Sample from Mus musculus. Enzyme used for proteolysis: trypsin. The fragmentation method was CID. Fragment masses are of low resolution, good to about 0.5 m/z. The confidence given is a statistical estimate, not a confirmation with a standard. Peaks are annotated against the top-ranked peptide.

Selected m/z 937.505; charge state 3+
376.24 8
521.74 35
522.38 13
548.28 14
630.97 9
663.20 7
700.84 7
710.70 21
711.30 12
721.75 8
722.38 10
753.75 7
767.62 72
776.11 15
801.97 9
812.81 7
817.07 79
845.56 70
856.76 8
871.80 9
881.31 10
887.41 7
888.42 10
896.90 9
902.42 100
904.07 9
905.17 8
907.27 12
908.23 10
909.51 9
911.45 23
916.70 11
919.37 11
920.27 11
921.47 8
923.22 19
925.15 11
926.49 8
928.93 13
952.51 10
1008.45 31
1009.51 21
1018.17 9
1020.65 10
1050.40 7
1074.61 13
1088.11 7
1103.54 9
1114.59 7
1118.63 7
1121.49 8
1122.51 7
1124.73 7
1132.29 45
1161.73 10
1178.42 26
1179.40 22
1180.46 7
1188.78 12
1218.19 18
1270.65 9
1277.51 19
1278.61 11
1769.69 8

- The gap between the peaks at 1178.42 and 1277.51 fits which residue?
  The match is valine (V): gap 99.09, residue mass 99.07.

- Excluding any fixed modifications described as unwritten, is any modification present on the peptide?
  Yes. Modification entry: a TMT 6/10/11-plex tag on the N-terminus, a TMT 6/10/11-plex tag on K2 and carbamidomethylation on C8.

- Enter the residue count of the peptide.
  A total of 20 residues.

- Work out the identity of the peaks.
  y4 = 548.28, y5 = 663.20, y7 = 907.27, y8 = 1008.45, y9 = 1121.49, y10 = 1178.42, y11 = 1277.51, b5(2+) = 521.74, b8(2+) = 710.70, b9(2+) = 767.62, b10(2+) = 817.07, b11(2+) = 845.56, b12(2+) = 902.42, b13(2+) = 952.51, b14(2+) = 1018.17, b15(2+) = 1074.61, b16(2+) = 1132.29, b17(2+) = 1188.78, b18(2+) = 1270.65, y9-H2O = 1103.54, b4-H2O = 909.51, b7(2+) or y11-NH3(2+) = 630.97, y6 or y13(2+) = 776.11, y8+i = 1009.51, y9+i = 1122.51, y10+i = 1179.40, y11+i = 1278.61

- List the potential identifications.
  (tmt)-NK(tmt)PEDAFC(cam)IVGITMIDLYPR
Posterior probability: 0.99

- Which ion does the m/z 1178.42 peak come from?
  What appears at m/z 1178.42 is y10, namely the last 10 residues (GITMIDLYPR), charge 1+.

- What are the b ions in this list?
  b5, b8, b9, b10, b11, b12, b13, b14, b15, b16, b17 and b18.

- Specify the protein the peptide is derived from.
  Archaemetzincin-2 (Amz2, Q400C8), residues 162 to 181.